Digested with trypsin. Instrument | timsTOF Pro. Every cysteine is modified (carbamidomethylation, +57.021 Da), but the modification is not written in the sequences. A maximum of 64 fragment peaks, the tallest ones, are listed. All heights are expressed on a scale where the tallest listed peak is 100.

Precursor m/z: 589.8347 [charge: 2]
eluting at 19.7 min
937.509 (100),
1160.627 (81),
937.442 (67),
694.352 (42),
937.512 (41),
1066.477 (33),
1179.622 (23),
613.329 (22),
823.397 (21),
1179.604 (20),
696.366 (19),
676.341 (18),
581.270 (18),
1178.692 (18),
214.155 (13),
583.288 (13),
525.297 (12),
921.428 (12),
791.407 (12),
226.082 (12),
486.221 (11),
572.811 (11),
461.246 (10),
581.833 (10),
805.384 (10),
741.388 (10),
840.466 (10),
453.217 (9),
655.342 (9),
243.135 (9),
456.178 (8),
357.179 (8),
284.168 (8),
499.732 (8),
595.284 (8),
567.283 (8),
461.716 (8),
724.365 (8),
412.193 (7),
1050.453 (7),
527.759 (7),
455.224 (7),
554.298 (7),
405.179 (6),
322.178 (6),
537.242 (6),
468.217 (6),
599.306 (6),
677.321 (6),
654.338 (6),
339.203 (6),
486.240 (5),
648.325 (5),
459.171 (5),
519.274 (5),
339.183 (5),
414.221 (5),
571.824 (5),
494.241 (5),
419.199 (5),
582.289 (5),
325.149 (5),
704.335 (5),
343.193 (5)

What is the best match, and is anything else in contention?
QLPVQSIEHK, probability 0.99

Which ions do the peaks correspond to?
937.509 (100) [y8],
1160.627 (81) [?],
937.442 (67) [?],
694.352 (42) [?],
937.512 (41) [?],
1066.477 (33) [?],
1179.622 (23) [?],
613.329 (22) [y5],
823.397 (21) [?],
1179.604 (20) [?],
696.366 (19) [?],
676.341 (18) [?],
581.270 (18) [?],
1178.692 (18) [?],
214.155 (13) [a2],
583.288 (13) [?],
525.297 (12) [?],
921.428 (12) [?],
791.407 (12) [?],
226.082 (12) [?],
486.221 (11) [?],
572.811 (11) [?],
461.246 (10) [?],
581.833 (10) [?],
805.384 (10) [?],
741.388 (10) [y6],
840.466 (10) [?],
453.217 (9) [?],
655.342 (9) [?],
243.135 (9) [?],
456.178 (8) [?],
357.179 (8) [?],
284.168 (8) [y2],
499.732 (8) [?],
595.284 (8) [?],
567.283 (8) [?],
461.716 (8) [?],
724.365 (8) [y6-NH3],
412.193 (7) [?],
1050.453 (7) [?],
527.759 (7) [?],
455.224 (7) [?],
554.298 (7) [?],
405.179 (6) [?],
322.178 (6) [b3-NH3],
537.242 (6) [?],
468.217 (6) [?],
599.306 (6) [?],
677.321 (6) [?],
654.338 (6) [?],
339.203 (6) [b3],
486.240 (5) [?],
648.325 (5) [?],
459.171 (5) [?],
519.274 (5) [?],
339.183 (5) [?],
414.221 (5) [?],
571.824 (5) [?],
494.241 (5) [?],
419.199 (5) [?],
582.289 (5) [?],
325.149 (5) [?],
704.335 (5) [?],
343.193 (5) [?]

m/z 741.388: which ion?
The peak at m/z 741.388 comes from y6, that is, the last 6 residues (QSIEHK), charge 1+.